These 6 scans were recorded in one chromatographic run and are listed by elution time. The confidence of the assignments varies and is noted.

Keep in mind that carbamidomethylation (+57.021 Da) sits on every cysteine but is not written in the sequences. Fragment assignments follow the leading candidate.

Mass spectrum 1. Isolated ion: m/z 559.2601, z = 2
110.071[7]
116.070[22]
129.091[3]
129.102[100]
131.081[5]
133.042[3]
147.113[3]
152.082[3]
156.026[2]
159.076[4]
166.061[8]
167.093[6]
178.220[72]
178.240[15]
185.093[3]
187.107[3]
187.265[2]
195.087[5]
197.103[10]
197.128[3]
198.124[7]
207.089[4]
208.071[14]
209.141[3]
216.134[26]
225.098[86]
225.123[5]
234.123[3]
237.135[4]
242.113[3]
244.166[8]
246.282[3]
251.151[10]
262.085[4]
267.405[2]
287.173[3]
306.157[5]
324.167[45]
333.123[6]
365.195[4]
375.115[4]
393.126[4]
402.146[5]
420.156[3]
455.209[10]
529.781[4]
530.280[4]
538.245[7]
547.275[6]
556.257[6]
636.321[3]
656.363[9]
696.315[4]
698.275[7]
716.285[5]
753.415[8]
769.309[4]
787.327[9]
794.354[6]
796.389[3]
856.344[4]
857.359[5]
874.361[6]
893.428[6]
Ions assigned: 110.071 [immonium H]; 116.070 [y1]; 133.042 [immonium C(cam)]; 197.103 [a2]; 207.089 [b2-H2O]; 225.098 [b2]; 244.166 [y2]; 287.173 [int(ASK)]; 306.157 [b3-H2O]; 324.167 [b3]; 333.123 [int(TCA)]; 375.115 [int(MTC-H2O)]; 393.126 [int(MTC)]; 420.156 [int(TCAS)]; 455.209 [b4]; 538.245 [b5-H2O]; 556.257 [b5]; 698.275 [b6-H2O]; 716.285 [b6]; 769.309 [b7-H2O]; 787.327 [b7]; 794.354 [y7]; 856.344 [b8-H2O]; 874.361 [b8]; 893.428 [y8]
Proposed sequence: SHVMTCASKP (firm)

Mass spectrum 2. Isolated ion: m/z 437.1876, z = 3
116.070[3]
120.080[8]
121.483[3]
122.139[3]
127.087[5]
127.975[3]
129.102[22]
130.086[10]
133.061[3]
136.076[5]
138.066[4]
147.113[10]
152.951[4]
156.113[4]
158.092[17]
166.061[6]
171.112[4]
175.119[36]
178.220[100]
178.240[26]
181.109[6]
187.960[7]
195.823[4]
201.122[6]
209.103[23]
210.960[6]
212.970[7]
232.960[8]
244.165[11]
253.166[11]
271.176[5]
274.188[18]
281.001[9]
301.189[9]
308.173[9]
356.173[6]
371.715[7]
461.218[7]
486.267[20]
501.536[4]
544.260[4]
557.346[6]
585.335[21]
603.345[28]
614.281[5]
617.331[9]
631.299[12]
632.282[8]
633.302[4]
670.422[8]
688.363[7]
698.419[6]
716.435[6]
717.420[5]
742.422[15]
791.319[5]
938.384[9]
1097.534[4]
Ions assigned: 120.080 [immonium F]; 129.102 [y1-H2O]; 130.086 [y1-NH3]; 147.113 [y1]; 171.112 [b2]; 244.165 [y2]; 301.189 [y3]; 308.173 [b3]; 461.218 [y4]; 791.319 [y7-CH4SO]; 938.384 [y8-CH4SO]
Proposed sequence: VAHFCSM[Oxidation]CGPK (good)

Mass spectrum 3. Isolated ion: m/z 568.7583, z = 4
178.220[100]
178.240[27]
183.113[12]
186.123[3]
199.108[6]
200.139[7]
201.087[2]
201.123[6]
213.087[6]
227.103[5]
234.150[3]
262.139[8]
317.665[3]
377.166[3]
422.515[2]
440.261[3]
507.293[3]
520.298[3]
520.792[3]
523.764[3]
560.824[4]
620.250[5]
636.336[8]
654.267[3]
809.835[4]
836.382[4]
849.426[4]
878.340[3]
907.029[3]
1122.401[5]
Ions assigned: 201.123 [a2]; 262.139 [y2]; 377.166 [y3]; 507.293 [b5-H2O]; 620.250 [y5]; 636.336 [b6-H2O]; 654.267 [y11^2+]; 809.835 [y14^2+]; 878.340 [y7]; 1122.401 [y9]
Proposed sequence: EVAKPEPDVGKEDEENEDDK (good)

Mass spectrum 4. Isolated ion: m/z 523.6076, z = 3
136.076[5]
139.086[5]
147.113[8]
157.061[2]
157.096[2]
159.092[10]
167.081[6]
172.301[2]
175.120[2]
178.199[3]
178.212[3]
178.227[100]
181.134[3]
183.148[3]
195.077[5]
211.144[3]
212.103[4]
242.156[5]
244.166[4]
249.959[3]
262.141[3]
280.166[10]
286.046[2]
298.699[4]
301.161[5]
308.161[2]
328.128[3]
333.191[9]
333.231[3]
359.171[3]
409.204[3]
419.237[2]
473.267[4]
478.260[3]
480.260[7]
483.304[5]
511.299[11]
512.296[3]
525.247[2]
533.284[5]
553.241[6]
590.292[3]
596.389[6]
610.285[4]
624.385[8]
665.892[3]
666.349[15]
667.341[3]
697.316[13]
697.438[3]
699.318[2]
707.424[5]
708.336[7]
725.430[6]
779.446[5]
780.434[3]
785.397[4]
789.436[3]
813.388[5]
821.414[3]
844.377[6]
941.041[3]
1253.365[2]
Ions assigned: 147.113 [y1]; 262.141 [y2]; 301.161 [b3]; 409.204 [y3]; 480.260 [b9^2+]; 483.304 [a5]; 511.299 [b5]; 596.389 [a6]; 610.285 [y5]; 624.385 [b6]; 697.316 [y6]; 697.438 [a7]; 707.424 [b7-H2O]; 725.430 [b7]; 844.377 [y7]
Proposed sequence: GSRPLLTFSSNFDK (firm)

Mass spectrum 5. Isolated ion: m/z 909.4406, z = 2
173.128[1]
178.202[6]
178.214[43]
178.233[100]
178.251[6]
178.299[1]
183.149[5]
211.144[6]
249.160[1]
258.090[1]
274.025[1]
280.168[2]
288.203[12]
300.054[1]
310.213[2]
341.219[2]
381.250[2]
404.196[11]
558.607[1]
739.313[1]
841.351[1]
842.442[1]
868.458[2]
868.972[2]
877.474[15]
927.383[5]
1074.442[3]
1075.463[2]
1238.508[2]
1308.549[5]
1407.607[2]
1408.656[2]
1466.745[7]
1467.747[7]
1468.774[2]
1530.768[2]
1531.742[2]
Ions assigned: 173.128 [a2]; 280.168 [b3-H2O]; 404.196 [y3]; 739.313 [y6]; 927.383 [y8]; 1074.442 [y9]; 1308.549 [y11]; 1407.607 [y12]
Proposed sequence: ISPIVAYFSTGYDPCK (good)

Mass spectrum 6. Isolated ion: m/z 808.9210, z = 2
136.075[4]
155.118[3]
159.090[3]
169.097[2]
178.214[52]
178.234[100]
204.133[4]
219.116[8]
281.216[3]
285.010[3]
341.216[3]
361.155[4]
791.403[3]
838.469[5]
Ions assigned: 136.075 [immonium Y]; 204.133 [y2]; 219.116 [a2]; 361.155 [b3]; 838.469 [y8]
Proposed sequence: M[Oxidation]VNASFITGLSYLGK (tentative)

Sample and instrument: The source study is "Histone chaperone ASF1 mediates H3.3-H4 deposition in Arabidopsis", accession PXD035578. The material is from Arabidopsis thaliana. Recorded for this sample: strain: Col-0; method: IP-MS, 140 min gradient, Orbitrap. Proteolysis was carried out with trypsin. Ion dissociation was performed by HCD.